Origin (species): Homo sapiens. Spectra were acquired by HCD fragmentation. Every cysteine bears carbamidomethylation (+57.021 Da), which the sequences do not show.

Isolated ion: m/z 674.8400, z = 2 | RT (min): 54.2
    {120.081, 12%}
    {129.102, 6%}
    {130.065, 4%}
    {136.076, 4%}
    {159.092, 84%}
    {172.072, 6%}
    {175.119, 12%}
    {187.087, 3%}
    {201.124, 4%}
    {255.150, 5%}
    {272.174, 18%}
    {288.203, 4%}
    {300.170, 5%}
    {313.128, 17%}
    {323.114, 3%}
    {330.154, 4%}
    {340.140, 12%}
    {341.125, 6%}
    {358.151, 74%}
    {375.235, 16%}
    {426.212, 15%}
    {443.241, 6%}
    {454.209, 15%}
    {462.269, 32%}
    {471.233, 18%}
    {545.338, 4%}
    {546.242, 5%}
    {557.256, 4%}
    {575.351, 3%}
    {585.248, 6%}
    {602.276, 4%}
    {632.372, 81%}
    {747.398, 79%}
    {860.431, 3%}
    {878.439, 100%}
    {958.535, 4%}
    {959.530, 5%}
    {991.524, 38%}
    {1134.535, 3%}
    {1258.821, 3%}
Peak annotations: 159.092 = Imm-W, 172.072 = b2, 175.119 = y1, 201.124 = int. LS, 272.174 = int. WL-CO, 288.203 = y2, 300.170 = int. WL, 330.154 = a3, 340.140 = b3-H2O, 341.125 = b3-NH3, 358.151 = b3, 375.235 = y3, 443.241 = a4, 454.209 = b4-NH3, 462.269 = y4, 471.233 = b4, 546.242 = int. WLMN[Deamidated], 575.351 = y5, 585.248 = b5-NH3, 602.276 = b5, 632.372 = y6, 747.398 = y7, 860.431 = y8-H2O, 878.439 = y8, 991.524 = y9
Possible peptides:
1. GNWLMN[Deamidated]GLSSLR | confident, 99%
Modifications: deamidation on N6
Molecular formula: C58H93N17O18S
Calculated monoisotopic mass: 1347.6605 Da
Mass error: +3.7 ppm
Backbone bonds with an ion: 10 of 11
Protein: Rho GTPase-activating protein 22 (ARHGAP22, Q7Z5H3)
Position in protein: 458-469
Organism: Homo sapiens
Neutral mass: 1347.665 Da